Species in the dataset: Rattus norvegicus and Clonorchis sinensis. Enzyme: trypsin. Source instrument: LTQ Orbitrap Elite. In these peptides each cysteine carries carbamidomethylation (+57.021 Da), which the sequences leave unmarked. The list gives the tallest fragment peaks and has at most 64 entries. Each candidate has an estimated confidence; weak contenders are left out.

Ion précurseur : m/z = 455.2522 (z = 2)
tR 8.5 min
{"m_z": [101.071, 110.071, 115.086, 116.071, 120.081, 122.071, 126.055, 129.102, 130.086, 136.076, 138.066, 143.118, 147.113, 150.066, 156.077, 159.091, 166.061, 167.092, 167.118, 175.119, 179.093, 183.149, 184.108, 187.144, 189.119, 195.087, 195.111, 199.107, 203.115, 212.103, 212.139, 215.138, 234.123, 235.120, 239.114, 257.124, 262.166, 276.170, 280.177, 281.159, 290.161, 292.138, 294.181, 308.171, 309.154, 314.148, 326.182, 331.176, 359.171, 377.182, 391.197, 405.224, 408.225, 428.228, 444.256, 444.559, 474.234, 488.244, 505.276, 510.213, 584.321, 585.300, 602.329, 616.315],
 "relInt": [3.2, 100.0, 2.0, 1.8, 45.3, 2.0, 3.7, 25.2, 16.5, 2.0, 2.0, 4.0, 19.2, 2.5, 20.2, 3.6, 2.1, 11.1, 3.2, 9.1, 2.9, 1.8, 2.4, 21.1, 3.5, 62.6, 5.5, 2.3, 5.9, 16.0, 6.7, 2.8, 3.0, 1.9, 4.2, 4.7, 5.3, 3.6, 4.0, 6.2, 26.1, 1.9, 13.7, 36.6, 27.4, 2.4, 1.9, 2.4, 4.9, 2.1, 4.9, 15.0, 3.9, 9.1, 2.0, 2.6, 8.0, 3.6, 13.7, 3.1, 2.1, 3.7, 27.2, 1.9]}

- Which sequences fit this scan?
  HGIPPNFK, very high

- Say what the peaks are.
  110.07	H immonium
120.08	F immonium
129.10	y1-18
130.09	y1-17
147.11	y1
167.09	a2
167.12	int. PP-28
184.11	int. PN-28
195.09	b2
195.11	int. PP
203.12	b4^2
212.10	int. PN
276.17	y2-18
280.18	a3
290.16	b3-18
294.18	y2
308.17	b3
309.15	int. PPN
359.17	int. PNF
391.20	y3-17
405.22	b4
408.23	y3
505.28	y4
585.30	y5-17
602.33	y5
616.32	b6

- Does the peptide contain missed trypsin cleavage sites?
  Zero.

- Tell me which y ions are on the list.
  y1, y2, y3, y4 and y5.

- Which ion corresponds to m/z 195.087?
  At m/z 195.087: b2, corresponding to the first 2 residues (HG), charge 1+.